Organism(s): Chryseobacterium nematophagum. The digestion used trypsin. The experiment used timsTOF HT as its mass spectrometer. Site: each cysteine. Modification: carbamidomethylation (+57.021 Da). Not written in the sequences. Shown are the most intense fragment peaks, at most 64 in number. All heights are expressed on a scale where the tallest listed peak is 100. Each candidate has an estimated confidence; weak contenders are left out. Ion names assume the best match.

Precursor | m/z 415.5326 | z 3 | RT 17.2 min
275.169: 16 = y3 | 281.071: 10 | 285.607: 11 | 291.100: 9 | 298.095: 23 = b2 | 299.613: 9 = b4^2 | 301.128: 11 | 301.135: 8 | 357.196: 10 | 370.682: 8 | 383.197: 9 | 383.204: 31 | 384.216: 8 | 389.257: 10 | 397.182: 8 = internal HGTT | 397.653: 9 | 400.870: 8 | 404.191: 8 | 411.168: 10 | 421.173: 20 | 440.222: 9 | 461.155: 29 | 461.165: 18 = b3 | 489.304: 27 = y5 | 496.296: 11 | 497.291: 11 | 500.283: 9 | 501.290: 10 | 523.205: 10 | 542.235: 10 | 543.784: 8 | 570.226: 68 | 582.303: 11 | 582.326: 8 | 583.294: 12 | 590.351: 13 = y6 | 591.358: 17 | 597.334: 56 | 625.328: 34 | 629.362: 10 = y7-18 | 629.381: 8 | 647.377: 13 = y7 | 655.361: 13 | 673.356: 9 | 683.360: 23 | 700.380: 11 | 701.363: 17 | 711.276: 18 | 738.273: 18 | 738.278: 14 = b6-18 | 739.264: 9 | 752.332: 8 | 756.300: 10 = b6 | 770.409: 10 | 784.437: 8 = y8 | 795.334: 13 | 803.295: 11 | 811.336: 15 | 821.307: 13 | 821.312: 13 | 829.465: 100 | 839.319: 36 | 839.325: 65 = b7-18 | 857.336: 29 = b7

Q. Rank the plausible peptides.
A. CHYHGTTIAGK
Match probability: 99%